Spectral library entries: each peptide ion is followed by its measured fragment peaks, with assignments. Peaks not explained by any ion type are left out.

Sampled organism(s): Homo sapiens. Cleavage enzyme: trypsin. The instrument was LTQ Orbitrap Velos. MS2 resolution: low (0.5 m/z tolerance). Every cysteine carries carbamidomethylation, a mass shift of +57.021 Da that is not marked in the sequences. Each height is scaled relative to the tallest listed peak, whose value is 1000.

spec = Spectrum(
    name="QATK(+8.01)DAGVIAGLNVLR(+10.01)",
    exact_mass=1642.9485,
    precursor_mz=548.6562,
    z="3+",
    data=[(185.09,109,"y(1)"),(298.15,87,"y(2)"),(446.62,318,"b(9) 2+"),(473.36,383,"b(10)-H2O 2+"),(482.25,853,"b(10) 2+"),(624.43,469,"y(5)"),(681.43,1000,"y(6)"),(752.40,416,"y(7)"),(762.37,203,"b(8)-NH3"),(779.36,157,"b(8)")]
)
Match confidence: very strong